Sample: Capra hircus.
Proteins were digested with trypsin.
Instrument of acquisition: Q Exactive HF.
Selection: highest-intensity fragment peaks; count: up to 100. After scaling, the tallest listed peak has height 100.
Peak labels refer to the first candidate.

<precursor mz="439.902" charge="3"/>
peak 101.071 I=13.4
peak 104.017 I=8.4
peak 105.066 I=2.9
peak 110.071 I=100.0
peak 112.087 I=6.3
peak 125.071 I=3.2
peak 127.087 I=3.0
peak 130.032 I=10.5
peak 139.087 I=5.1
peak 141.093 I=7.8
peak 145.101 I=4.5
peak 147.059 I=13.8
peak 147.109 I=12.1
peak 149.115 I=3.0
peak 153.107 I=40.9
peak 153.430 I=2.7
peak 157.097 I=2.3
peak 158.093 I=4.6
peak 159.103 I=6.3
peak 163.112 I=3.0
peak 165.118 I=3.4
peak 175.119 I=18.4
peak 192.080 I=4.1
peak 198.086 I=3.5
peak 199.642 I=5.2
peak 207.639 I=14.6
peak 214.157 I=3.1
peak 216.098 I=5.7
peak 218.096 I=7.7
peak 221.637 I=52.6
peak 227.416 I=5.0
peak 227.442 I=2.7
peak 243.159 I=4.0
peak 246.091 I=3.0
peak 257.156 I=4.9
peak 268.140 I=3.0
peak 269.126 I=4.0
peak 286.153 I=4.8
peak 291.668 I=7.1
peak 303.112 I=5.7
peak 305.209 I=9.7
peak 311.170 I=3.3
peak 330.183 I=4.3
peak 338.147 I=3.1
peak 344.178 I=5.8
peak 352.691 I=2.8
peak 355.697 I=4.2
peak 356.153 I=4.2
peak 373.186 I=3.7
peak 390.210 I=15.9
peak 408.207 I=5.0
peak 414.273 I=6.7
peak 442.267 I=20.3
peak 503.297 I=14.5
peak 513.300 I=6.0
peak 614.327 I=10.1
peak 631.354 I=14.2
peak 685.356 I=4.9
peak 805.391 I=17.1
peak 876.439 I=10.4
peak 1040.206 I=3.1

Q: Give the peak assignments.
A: y1 +R = 175.119; y3 +SQ = 390.210; y4 +L = 503.297; y5 +Q = 631.354; y6 +C[Propionamide] = 805.391; y7 +A = 876.439; b1 +[iTRAQ8plex]-H = 442.267; b1^2 = 221.637; b2 +A = 513.300; b2^2 = 257.156; b3^2 +C[Propionamide] = 344.178; b4^2 +Q = 408.207; y1-NH3 = 158.093; y2-NH3 = 286.153; y3-NH3 = 373.186; y5-NH3 = 614.327; a1 = 414.273; int(SQ-H2O) = 198.086; int(SQ) = 216.098; int(AC[Propionamide]) = 246.091; int(C[Propionamide]Q) = 303.112; imm. Q = 101.071; imm. H = 110.071; imm. R-NH3 = 112.087; intact tag = 305.209

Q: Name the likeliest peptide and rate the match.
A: [iTRAQ8plex]-HAC[Propionamide]QLSQR
Est. probability: 0.90
Also possible: -